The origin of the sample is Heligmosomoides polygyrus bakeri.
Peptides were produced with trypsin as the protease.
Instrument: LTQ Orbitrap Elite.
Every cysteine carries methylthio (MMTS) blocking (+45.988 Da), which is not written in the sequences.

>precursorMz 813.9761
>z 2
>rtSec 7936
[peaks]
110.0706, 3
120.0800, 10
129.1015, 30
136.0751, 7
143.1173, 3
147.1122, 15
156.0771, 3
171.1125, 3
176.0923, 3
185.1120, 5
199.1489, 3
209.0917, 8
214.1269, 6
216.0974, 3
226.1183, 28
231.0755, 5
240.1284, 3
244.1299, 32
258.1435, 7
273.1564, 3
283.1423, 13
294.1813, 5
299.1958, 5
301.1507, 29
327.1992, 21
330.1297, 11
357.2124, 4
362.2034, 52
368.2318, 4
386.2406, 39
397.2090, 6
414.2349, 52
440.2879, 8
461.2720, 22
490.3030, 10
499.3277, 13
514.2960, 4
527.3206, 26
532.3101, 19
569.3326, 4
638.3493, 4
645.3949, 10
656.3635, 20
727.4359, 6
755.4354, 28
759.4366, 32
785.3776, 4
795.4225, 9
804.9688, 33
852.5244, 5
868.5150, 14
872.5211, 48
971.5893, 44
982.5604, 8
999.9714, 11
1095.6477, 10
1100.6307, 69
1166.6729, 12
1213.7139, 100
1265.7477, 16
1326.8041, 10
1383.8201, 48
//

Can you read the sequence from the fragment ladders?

From precursor m/z 813.9761 and charge 2+, the neutral mass comes to 1625.938 Da.

From a start of water plus a proton (19.018), the y ions read from the C-terminal end:
y1 147.1122: +128.0944 = K
y3 362.2034: +215.0912 = tentatively N + T, or Q + S, order unknown
y4 461.2720: +99.0686 = V
y5 532.3101: +71.0381 = A
y6 645.3949: +113.0848 = L/I
y7 759.4366: +114.0417 = N
y8 872.5211: +113.0845 = L/I
y9 971.5893: +99.0682 = V
y10 1100.6307: +129.0414 = E
y11 1213.7139: +113.0832 = L/I
y12 1326.8041: +113.0902 = L/I
y13 1383.8201: +57.0160 = G
The gap from the last y ion to the whole peptide (MH+) is 243.12, which corresponds to tentatively D + K, or R + S, order unknown

b series, reading in from the N-terminus, initial value a proton (1.007):
b2 244.1299: +243.1226 = tentatively D + K, or R + S, order unknown
b3 301.1507: +57.0208 = G
b4 414.2349: +113.0842 = L/I
b5 527.3206: +113.0857 = L/I
b6 656.3635: +129.0429 = E
b7 755.4354: +99.0719 = V
b8 868.5150: +113.0796 = L/I
b9 982.5604: +114.0454 = N
b10 1095.6477: +113.0873 = L/I
b11 1166.6729: +71.0252 = A
b12 1265.7477: +99.0748 = V
Going from the last b ion to the whole peptide (MH+ minus water): 343.19 = an unassigned stretch

So far the sequence reads {243.1226}GLLEVLNLAV{215.0912}K, with masses in place of the unread parts. Each L may be isoleucine.

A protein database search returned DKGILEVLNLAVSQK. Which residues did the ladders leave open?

DK accounts for the 243.1226 gap (calc. 243.122).
SQ accounts for the 215.0912 gap (calc. 215.091).
Total: 1625.935 Da calculated, 1625.938 Da from the precursor.

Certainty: 99%
Ion assignments: 129.10 = y1-H2O | 143.12 = internal GI-CO | 147.11 = y1 | 171.11 = internal GI | 216.10 = internal SQ | 226.12 = b2-H2O | 244.13 = b2 | 258.14 = y2-NH3 | 273.16 = a3 | 283.14 = b3-H2O | 301.15 = b3 | 362.20 = y3 | 386.24 = a4 | 397.21 = b4-NH3 | 414.23 = b4 | 440.29 = internal VLNL | 461.27 = y4 | 499.33 = a5 | 514.30 = y5-H2O | 527.32 = b5 | 532.31 = y5 | 638.35 = b6-H2O | 645.39 = y6 | 656.36 = b6 | 727.44 = a7 | 755.44 = b7 | 759.44 = y7 | 804.97 = parent-H2O²⁺ | 868.52 = b8 | 872.52 = y8 | 971.59 = y9 | 982.56 = b9 | 1095.65 = b10 | 1100.63 = y10 | 1166.67 = b11 | 1213.71 = y11 | 1265.75 = b12 | 1326.80 = y12 | 1383.82 = y13